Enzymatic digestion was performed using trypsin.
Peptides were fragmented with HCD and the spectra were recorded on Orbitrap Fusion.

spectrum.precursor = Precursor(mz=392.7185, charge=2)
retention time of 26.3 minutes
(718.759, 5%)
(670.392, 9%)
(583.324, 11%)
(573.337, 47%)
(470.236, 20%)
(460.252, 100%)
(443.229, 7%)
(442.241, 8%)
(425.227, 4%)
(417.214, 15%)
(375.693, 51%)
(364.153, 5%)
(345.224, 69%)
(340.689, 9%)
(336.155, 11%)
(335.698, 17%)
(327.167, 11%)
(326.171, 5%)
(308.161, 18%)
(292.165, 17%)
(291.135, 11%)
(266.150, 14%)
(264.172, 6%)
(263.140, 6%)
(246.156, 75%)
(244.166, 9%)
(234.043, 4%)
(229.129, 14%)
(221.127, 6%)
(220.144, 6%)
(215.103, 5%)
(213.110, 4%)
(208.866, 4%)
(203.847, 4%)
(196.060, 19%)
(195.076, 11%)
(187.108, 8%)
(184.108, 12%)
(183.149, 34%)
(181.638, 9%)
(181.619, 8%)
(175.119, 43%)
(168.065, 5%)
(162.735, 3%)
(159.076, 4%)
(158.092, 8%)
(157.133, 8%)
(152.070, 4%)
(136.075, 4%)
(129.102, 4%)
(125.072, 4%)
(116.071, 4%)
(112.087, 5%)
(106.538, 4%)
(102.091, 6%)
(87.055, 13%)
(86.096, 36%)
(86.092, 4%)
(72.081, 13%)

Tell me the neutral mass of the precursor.
783.422 Da, from (m/z − 1.00728) × 2.

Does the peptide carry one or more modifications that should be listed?
No, none.

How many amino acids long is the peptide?
It contains 7 residues.

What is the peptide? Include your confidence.
NPIDVAR 0.99

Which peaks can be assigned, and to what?
y4 460.25; y2 246.16; y3 345.22; y5 573.34; y1 175.12; immonium L/I 86.10; b3-NH3 308.16; y6(2+) 335.70; y2-NH3 229.13; immonium V 72.08; a1 87.06; a2 184.11; b2-NH3 195.08; y6 670.39; DV-CO internal 187.11; y1-NH3 158.09; y4-H2O 442.24; y4-NH3 443.23; immonium R-NH3 112.09; PID internal 326.17; DV internal 215.10

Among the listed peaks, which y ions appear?
y1, y2, y3, y4, y5 and y6.